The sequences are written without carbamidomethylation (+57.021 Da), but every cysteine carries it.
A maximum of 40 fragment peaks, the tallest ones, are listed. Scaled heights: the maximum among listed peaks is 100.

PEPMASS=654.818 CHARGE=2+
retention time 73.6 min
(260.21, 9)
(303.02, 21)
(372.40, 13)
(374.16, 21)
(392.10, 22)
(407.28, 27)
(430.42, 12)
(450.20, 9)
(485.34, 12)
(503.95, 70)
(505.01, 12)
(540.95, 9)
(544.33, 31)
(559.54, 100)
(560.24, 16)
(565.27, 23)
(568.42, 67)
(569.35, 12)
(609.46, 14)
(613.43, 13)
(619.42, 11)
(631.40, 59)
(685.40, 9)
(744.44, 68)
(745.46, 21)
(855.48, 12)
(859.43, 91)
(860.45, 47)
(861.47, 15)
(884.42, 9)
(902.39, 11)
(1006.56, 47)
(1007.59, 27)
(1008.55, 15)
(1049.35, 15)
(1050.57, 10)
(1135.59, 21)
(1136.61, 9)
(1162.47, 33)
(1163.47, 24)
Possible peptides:
  (ac)-MEFDLSHFLK, probability 99%
Calculated mass: 1307.6220 Da
Intensity explained: 72%
Bonds covered: 9 of 9
Protein: Signal recognition particle subunit SRP68 (TCDM_02774, V5BV06)
Residues: 1-10
Neutral mass: 1307.621 Da
Residues whose order the peaks leave open: none
Explained peaks:
(260.21, 9) = y2
(303.02, 21) = b2
(372.40, 13) = n/a
(374.16, 21) = n/a
(392.10, 22) = n/a
(407.28, 27) = y3
(430.42, 12) = y7++
(450.20, 9) = b3
(485.34, 12) = n/a
(503.95, 70) = y8++
(505.01, 12) = n/a
(540.95, 9) = n/a
(544.33, 31) = y4
(559.54, 100) = n/a
(560.24, 16) = n/a
(565.27, 23) = b4
(568.42, 67) = y9++
(569.35, 12) = n/a
(609.46, 14) = n/a
(613.43, 13) = y5-H2O
(619.42, 11) = n/a
(631.40, 59) = y5
(685.40, 9) = n/a
(744.44, 68) = y6
(745.46, 21) = y6 isotope
(855.48, 12) = n/a
(859.43, 91) = y7
(860.45, 47) = y7 isotope
(861.47, 15) = n/a
(884.42, 9) = b7-H2O
(902.39, 11) = b7
(1006.56, 47) = y8
(1007.59, 27) = y8 isotope
(1008.55, 15) = n/a
(1049.35, 15) = b8
(1050.57, 10) = n/a
(1135.59, 21) = y9
(1136.61, 9) = y9 isotope
(1162.47, 33) = b9
(1163.47, 24) = b9 isotope

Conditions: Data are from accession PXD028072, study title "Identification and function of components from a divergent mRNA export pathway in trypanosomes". The sample was obtained from Trypanosoma cruzi Dm28c. Experimental condition: strain: Dm28c; genotype: wild type. The protein sample was treated with trypsin for digestion. Note that the instrument was LTQ Orbitrap XL ETD. Fragment m/z values are accurate only to about 0.5.